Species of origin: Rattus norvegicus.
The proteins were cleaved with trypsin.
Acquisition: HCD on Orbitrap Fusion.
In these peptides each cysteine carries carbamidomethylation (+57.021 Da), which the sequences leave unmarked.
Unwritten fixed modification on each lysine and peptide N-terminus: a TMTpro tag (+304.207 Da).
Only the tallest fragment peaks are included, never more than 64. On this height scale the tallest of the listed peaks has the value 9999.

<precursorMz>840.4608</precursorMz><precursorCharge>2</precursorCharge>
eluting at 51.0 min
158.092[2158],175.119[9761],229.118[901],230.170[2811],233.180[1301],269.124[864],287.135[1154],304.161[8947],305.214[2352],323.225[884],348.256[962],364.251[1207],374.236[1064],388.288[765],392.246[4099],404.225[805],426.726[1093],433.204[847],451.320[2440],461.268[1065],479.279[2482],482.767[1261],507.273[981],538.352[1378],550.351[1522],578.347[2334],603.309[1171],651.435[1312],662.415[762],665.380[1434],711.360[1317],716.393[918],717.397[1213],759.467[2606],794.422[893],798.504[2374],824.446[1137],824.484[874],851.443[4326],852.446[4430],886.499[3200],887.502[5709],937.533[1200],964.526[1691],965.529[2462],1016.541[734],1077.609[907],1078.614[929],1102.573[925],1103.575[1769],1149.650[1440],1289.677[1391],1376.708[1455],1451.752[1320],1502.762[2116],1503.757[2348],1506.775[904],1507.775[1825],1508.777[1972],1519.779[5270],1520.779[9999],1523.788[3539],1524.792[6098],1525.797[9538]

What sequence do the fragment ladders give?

The precursor at m/z 840.4608, charge 2+, has a neutral mass of 1678.907 Da.

y ions in order from the C-terminus, measured from water plus a proton (19.018):
y1 175.119: +156.101 = R
y2 304.161: +129.042 = E
y3 433.204: +129.043 = E
y5 603.309: +170.105 = maybe A + V, or G + L/I; order not shown
y6 716.393: +113.084 = L/I
y8 886.499: +170.106 = maybe A + V, or G + L/I; order not shown
y10 1102.573: +216.074 = maybe D + T, or E + S; order not shown
MH+ exceeds the last y ion by 577.34, corresponding to maybe C(+57.02) + L/I, after taking off the terminal +304.21; order not shown

b fragments, read from the N-terminus, starting with one proton (1.007):
b1 392.246: +391.239 = S with the terminal +304.21
b2 479.279: +87.033 = S
b3 578.347: +99.068 = V
b4 665.380: +87.033 = S
b5 794.422: +129.042 = E
b6 851.443: +57.021 = G
b7 964.526: +113.083 = L/I
b8 1077.609: +113.083 = L/I

Together the steps give SSVSEGLL[gap 170.105]EER, with each open stretch written as its mass. Leu and Ile weigh the same, so both are written L.

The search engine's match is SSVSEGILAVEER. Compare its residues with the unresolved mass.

The gap of 170.105 is AV, calculated 170.106.
Its calculated mass is 1678.906 Da, and the precursor gives 1678.907.

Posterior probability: 99%
Labelled peaks: 175.119 y1+ +R | 304.161 y2+ +E | 433.204 y3+ +E | 603.309 y5+ +AV | 716.393 y6+ +L | 886.499 y8+ +GI | 1102.573 y10+ +SE | 392.246 b1+ +S | 479.279 b2+ +S | 578.347 b3+ +V | 665.380 b4+ +S | 794.422 b5+ +E | 851.443 b6+ +G | 964.526 b7+ +I | 1077.609 b8+ +L | 158.092 y1-NH3+ | 287.135 y2-NH3+ | 461.268 b2-H2O+ | 364.251 a1+ | 550.351 a3+ | 305.214 tag ion | 852.446 b6+ iso1 | 1078.614 b8+ iso1